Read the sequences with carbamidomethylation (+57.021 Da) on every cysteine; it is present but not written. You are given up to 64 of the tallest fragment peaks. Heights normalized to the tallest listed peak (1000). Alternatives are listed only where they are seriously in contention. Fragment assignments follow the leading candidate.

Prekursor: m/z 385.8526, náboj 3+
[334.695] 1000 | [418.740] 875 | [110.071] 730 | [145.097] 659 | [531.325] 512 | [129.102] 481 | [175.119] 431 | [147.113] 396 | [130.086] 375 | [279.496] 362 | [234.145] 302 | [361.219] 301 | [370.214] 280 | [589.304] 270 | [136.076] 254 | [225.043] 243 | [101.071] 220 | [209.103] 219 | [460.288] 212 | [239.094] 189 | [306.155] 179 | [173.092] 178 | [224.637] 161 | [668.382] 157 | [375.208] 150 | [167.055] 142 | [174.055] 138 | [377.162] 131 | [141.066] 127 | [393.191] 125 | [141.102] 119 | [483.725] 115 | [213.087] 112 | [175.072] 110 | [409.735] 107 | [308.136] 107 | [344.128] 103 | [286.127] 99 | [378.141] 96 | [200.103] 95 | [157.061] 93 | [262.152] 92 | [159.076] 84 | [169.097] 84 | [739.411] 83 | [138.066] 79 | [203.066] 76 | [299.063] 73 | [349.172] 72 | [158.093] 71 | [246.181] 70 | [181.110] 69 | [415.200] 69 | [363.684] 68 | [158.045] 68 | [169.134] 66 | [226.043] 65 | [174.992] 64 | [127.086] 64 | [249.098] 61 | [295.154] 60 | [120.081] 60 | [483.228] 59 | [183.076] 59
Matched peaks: y1 +K at 147.113, y2 +V at 246.181, y5 +PDM at 589.304, y5^2 at 295.154, y6^2 +H at 363.684, b2 +TA at 173.092, y1-18 at 129.102, y1-17 at 130.086, y8-18^2 at 483.228, y8-17^2 at 483.725, a2 at 145.097, internal-PDM at 344.128, imm. Q at 101.071, imm. H at 110.071
Candidates, best first:
  TAQEHPDMVK (confident)
Modifications: none; Molecular formula: C48H78N14O17S; Calculated monoisotopic mass: 1154.5390 Da; Error: -2.6 ppm; Matched intensity: 30%; Protein match: Carboxypeptidase B2 (LOC106574315, A0A1S3MQX7); Position in protein: 137-146; Protein's organism: Salmo salar; Precursor neutral mass: 1154.536 Da; Residues the ladder does not order: T1-A2, Q3-E4, P6-M8

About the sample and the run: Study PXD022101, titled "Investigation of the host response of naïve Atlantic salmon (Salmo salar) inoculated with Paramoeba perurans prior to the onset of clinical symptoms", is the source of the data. Organism: Salmo salar. Recorded for this sample: material: blood serum. Cleavage enzyme: trypsin. Mass spectrometer: Q Exactive. Fragmentation method: HCD.